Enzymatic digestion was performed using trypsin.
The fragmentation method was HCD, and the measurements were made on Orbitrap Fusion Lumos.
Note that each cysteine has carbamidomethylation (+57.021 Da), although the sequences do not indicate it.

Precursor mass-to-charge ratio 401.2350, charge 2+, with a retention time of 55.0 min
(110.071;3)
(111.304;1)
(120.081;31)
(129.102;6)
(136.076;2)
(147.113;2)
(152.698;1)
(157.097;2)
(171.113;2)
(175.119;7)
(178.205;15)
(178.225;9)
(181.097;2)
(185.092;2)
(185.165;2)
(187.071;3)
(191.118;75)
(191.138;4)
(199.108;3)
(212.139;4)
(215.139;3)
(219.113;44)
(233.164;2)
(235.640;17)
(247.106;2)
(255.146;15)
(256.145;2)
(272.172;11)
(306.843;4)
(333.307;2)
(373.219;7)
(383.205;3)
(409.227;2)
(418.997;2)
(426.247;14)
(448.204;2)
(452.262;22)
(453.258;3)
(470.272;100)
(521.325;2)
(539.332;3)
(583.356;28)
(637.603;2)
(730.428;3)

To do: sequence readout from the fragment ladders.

The precursor m/z of 401.2350 at charge 2+ translates to a neutral mass of 800.455 Da.

y ladder (C-terminus first), start = water + proton (19.018):
y1 175.119: +156.101 = R
y2 272.172: +97.053 = P
y3 373.219: +101.047 = T
y4 470.272: +97.053 = P
y5 583.356: +113.084 = L/I
y6 730.428: +147.072 = F
The gap from the last y ion to the whole peptide (MH+) is 71.03, which corresponds to A

The spectrum is assigned to AFLPTPR, calculated mass 800.454 Da. The mass differences alone cannot distinguish L from I.

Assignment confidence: confident, 99%
Fragment matches: 120.081 [Imm-F]; 171.113 [internal PT-CO]; 175.119 [y1]; 181.097 [internal PT-H2O]; 191.118 [a2]; 199.108 [internal PT]; 219.113 [b2]; 235.640 [y4^2+]; 255.146 [y2-NH3]; 272.172 [y2]; 373.219 [y3]; 452.262 [y4-H2O]; 470.272 [y4]; 583.356 [y5]; 730.428 [y6]